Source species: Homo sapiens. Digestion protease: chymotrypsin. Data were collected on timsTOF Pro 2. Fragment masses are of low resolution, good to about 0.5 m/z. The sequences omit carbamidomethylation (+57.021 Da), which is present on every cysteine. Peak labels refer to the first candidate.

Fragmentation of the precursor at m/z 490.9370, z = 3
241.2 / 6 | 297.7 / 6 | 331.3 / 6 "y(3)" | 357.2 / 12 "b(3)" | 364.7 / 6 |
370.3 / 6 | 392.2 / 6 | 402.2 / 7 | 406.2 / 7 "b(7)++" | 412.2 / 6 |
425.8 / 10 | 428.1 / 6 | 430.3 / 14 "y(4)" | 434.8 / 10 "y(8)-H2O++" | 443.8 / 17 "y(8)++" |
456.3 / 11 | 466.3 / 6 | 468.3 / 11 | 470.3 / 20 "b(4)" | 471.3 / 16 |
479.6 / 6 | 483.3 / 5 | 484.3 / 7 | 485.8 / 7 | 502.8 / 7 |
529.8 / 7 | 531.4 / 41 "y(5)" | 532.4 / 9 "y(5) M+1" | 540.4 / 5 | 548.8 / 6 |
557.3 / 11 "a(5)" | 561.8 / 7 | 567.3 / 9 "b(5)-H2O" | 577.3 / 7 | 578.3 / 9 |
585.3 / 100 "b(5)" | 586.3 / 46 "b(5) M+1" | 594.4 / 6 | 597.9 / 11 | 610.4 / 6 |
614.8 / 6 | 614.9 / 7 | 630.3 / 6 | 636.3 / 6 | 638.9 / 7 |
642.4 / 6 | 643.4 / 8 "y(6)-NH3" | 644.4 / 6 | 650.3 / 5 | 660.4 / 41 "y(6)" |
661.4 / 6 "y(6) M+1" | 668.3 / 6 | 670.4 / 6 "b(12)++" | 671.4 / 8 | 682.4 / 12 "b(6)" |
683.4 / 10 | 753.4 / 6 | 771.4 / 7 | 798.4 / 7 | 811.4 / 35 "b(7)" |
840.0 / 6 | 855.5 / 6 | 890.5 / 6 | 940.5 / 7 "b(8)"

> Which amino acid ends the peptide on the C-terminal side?
Leucine or isoleucine, written L/I.

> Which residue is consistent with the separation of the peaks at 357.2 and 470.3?
The interval measures 113.1 and matches leucine or isoleucine (L/I), residue mass 113.1.

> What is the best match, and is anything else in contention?
KIDIDPEETVKAL
Est. probability: 99%
Competing matches: none in contention

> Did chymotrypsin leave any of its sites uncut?
No, none.

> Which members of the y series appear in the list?
y3, y4, y5, y6 and y8.

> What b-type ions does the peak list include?
b3, b4, b5, b6, b7, b8 and b12.

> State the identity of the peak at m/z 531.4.
That's y(5) at m/z 531.4, in other words the last 5 residues (TVKAL), charge 1+.